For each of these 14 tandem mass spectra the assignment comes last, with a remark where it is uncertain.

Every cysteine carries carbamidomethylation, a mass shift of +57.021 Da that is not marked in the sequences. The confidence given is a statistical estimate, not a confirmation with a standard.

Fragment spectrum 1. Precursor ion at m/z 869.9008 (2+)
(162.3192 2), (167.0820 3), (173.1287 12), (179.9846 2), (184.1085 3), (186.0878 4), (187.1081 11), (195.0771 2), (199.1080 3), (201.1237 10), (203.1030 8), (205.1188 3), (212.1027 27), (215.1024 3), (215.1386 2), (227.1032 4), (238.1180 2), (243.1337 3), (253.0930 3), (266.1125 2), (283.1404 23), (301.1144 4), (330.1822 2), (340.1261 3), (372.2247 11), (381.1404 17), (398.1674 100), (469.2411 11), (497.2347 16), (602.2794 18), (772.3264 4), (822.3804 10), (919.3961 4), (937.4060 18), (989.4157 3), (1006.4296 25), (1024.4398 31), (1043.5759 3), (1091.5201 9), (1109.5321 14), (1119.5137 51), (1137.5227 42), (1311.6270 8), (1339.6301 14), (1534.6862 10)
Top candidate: ISFSSYHDSIPNADVS
Certainty: 90%
Close rivals: none found
Theoretical neutral mass: 1737.7846 Da; Bonds covered: 6 of 15; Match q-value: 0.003
Peak annotations: 205.12 (y2 +VS); 602.28 (y6); 201.12 (b2 +IS); 822.38 (b7); 937.41 (b8 +D); 1024.44 (b9 +S); 1137.52 (b10 +I); 1534.69 (b14); 187.11 (y2-H2O); 330.18 (b3-H2O); 919.40 (b8-H2O); 1006.43 (b9-H2O); 1119.51 (b10-H2O); 173.13 (a2); 1109.53 (a10); 184.11 (int. PN-CO); 186.09 (int. NA); 212.10 (int. PN); 215.10 (int. DV); 253.09 (int. HD); 283.14 (int. PNA); 301.11 (int. NAD); 340.13 (int. HDS); 398.17 (int. PNAD); 497.23 (int. PNADV)

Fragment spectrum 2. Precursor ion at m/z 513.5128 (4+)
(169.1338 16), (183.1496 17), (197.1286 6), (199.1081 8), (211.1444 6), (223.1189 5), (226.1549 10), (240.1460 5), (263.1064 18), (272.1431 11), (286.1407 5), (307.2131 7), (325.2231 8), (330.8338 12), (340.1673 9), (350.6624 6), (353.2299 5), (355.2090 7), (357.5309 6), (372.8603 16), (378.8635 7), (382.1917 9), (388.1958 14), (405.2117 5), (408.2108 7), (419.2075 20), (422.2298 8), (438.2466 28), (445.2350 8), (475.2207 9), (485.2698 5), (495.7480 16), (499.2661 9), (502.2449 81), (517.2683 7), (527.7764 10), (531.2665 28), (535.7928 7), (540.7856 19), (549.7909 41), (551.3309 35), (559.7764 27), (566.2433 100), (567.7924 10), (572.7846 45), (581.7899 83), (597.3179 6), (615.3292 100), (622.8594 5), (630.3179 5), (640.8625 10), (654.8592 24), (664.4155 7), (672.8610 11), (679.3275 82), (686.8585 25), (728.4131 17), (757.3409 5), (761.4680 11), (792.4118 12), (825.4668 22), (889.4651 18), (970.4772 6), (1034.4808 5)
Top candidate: no peptide assigned

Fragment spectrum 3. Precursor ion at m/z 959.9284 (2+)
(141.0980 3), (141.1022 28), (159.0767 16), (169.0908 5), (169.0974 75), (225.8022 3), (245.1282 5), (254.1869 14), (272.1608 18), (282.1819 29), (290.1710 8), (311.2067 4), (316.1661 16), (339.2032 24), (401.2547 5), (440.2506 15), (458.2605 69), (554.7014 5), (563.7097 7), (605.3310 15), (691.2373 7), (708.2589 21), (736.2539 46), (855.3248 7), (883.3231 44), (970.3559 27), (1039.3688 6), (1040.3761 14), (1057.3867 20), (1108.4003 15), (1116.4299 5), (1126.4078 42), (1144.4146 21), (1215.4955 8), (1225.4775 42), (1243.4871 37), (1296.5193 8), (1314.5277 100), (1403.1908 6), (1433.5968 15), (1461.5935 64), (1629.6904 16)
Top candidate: no confident match

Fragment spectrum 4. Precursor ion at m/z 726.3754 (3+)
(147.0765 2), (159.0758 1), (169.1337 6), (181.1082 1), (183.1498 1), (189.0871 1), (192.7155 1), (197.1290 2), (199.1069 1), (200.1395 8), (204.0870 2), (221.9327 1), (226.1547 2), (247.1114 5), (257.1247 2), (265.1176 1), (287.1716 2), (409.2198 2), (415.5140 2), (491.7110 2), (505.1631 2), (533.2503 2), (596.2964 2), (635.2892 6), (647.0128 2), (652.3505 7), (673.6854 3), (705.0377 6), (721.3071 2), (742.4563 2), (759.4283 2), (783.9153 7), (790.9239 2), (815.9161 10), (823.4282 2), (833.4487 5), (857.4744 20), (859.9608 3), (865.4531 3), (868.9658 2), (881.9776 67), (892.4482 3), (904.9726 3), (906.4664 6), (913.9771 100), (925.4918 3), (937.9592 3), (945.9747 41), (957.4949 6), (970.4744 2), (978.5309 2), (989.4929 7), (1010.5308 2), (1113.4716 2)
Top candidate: unknown

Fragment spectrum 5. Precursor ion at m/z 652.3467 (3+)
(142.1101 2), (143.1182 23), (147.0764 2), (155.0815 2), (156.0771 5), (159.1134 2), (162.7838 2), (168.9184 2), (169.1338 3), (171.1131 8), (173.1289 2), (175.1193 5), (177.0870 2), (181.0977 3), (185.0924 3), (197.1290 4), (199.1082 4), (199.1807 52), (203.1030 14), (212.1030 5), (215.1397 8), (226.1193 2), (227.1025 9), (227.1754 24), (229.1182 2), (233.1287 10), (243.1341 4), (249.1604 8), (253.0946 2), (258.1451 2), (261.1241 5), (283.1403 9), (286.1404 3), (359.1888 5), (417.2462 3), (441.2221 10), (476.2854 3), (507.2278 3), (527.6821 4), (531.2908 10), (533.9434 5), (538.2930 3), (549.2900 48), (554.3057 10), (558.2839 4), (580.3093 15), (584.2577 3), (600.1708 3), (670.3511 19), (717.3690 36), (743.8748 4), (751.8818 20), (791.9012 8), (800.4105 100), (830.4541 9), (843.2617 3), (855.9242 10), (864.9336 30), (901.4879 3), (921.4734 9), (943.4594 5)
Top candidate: LLEPYLEPRSPEARGVE
Certainty: 90%
Close rivals: none found
Theoretical neutral mass: 1954.0160 Da; Bonds covered: 7 of 16; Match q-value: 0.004
Peak annotations: 531.29 (y5); 549.29 (y10 2+); 670.35 (y12 2+ +LE); 751.88 (y13 2+ +Y); 800.41 (y14 2+ +P); 533.94 (y14 3+); 864.93 (y15 2+ +E); 921.47 (y16 2+ +L); 227.18 (b2 +LL); 229.12 (y2-H2O); 286.14 (y3-H2O); 791.90 (y14-NH3 2+); 855.92 (y15-H2O 2+); 199.18 (a2); 185.09 (int. SP); 199.11 (int. EP-CO); 215.14 (int. LE-CO); 227.10 (int. EP); 233.13 (int. PY-CO); 243.13 (int. LE); 261.12 (int. PY)

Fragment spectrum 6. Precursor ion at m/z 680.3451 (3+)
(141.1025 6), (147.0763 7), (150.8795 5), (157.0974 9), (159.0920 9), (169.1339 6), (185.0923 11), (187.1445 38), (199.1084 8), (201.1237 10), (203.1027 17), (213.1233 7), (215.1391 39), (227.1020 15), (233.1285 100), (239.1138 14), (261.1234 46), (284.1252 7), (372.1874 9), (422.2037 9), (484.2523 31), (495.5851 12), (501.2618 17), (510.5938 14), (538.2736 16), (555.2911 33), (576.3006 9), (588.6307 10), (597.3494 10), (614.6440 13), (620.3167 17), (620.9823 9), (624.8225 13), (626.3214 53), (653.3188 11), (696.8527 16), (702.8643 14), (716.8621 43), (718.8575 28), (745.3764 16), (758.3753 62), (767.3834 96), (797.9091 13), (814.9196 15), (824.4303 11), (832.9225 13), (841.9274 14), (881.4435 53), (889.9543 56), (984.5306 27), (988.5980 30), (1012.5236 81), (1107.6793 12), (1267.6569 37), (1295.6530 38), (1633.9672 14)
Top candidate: unidentified

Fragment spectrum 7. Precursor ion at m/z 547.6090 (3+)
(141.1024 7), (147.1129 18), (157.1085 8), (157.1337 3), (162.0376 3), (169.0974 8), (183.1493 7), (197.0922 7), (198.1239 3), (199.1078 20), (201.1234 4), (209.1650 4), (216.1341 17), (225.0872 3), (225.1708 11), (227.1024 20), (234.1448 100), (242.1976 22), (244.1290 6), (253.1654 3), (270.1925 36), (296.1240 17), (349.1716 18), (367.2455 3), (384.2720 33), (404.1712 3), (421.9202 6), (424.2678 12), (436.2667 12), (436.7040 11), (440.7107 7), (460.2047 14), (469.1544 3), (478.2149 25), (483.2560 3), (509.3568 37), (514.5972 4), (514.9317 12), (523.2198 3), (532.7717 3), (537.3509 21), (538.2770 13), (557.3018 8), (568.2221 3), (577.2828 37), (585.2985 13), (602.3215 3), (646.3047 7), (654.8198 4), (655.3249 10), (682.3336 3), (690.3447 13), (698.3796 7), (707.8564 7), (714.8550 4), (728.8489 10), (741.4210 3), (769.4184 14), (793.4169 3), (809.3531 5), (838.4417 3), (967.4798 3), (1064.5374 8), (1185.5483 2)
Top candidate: no reliable match

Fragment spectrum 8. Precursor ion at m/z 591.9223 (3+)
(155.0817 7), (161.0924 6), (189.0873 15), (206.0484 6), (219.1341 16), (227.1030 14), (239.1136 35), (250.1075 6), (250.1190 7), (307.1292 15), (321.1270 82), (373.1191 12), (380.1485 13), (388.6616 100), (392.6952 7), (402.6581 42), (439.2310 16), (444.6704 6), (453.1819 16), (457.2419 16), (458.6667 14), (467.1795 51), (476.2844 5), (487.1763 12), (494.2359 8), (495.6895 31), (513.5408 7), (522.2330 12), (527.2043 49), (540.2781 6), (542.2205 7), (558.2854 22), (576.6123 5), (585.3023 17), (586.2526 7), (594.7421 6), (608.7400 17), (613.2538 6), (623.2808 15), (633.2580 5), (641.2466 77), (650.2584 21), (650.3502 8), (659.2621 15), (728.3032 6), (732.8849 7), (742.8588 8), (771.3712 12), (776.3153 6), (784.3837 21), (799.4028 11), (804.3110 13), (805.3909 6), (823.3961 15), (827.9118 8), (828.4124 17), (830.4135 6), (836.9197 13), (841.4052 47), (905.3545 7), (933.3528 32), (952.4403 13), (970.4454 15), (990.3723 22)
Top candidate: no reliable match

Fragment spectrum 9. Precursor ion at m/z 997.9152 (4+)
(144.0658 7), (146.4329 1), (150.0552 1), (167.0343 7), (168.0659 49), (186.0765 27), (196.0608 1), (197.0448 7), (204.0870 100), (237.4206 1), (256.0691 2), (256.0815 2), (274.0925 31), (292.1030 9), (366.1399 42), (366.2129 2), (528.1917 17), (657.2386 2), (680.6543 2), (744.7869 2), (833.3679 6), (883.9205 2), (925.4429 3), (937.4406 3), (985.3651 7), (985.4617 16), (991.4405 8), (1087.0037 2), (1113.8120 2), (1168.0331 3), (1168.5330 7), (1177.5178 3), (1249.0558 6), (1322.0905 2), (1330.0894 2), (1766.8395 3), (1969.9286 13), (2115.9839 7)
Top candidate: unidentified

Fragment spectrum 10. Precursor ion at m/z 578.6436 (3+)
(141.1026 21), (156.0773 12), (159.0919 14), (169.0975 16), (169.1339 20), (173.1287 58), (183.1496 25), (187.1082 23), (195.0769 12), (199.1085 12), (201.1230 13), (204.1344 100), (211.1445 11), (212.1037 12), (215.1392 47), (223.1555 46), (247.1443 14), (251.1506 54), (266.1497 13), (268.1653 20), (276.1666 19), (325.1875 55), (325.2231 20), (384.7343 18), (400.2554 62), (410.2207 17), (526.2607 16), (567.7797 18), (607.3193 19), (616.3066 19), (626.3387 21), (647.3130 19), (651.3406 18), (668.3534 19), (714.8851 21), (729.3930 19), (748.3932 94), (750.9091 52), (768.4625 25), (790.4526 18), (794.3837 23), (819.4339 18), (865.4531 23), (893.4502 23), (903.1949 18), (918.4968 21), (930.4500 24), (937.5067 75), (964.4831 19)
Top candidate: no peptide assigned

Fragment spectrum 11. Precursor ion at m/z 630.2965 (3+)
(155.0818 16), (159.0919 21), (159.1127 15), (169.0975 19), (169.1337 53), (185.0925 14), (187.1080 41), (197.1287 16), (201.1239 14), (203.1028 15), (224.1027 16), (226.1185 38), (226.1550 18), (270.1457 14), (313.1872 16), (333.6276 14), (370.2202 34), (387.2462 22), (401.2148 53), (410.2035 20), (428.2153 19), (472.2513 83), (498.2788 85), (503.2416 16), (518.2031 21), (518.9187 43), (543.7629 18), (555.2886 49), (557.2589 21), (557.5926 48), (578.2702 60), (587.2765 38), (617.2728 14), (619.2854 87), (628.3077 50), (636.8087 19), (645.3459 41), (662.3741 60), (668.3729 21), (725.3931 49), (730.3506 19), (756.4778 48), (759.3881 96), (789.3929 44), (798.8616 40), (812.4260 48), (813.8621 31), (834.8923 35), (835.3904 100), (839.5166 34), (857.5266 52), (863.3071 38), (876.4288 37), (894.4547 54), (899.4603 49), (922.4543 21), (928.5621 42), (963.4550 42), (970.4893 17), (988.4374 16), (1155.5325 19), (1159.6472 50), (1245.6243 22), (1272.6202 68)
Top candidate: no peptide assigned

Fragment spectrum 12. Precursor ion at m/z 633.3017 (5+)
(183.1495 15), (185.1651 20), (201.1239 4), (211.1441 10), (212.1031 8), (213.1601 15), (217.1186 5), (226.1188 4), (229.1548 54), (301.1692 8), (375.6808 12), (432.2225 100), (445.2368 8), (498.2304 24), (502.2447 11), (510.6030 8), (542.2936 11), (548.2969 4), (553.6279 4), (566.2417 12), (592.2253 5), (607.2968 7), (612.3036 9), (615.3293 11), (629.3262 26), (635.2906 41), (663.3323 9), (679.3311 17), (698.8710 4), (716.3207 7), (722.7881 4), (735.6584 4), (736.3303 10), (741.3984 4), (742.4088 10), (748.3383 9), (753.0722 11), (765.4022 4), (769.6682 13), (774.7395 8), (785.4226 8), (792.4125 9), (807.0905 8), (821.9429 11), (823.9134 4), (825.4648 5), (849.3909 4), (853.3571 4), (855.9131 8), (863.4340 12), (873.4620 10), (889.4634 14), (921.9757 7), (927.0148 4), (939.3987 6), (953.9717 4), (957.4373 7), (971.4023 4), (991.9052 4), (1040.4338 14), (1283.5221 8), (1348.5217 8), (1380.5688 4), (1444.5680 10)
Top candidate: unknown

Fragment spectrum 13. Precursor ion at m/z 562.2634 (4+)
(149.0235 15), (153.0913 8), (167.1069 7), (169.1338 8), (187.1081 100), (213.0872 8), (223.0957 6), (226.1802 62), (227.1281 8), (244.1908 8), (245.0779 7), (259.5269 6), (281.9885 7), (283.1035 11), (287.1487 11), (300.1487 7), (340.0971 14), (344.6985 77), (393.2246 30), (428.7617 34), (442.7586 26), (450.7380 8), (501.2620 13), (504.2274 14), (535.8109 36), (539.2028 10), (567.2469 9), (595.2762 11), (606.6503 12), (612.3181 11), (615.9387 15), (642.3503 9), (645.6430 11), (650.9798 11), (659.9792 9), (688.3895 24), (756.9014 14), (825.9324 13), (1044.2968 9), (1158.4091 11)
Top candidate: no confident match

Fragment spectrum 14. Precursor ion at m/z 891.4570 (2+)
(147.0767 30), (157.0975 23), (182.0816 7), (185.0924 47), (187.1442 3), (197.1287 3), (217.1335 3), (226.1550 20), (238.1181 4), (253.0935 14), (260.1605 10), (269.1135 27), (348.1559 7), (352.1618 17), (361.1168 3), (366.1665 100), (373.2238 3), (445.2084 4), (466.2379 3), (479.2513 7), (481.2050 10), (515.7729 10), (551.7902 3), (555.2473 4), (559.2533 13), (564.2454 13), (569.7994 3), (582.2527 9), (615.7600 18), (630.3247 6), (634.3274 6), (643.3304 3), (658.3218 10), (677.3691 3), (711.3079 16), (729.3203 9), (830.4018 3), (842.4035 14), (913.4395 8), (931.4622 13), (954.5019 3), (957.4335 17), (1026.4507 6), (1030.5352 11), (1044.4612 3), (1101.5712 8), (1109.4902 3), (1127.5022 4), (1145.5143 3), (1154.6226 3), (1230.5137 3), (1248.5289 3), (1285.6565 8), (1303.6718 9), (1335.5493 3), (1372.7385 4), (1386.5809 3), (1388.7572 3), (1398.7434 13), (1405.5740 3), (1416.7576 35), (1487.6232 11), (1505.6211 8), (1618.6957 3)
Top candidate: FPKPPSYNVATTLPSY
Certainty: 99%
Close rivals: none found
Theoretical neutral mass: 1780.9036 Da; Bonds covered: 8 of 15; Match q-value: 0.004
Peak annotations: 182.08 (y1 +Y); 269.11 (y2 +S); 366.17 (y3 +P); 479.25 (y4 +L); 373.22 (b3 +FPK); 931.46 (b8); 466.24 (b8 2+); 1030.54 (b9 +V); 515.77 (b9 2+); 1101.57 (b10 +A); 1303.67 (b12 +TT); 1416.76 (b13 +L); 348.16 (y3-H2O); 1285.66 (b12-H2O); 643.33 (b12-H2O 2+); 1398.74 (b13-H2O); 217.13 (a2); 1388.76 (a13); 157.10 (int. PS-CO); 185.09 (int. PS); 226.16 (int. PK); 445.21 (int. PPSY); 559.25 (int. PPSYN); 658.32 (int. PPSYNV)

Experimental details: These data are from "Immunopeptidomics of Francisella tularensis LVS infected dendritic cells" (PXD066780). Protease digestion: not performed. Spectra from Q Exactive.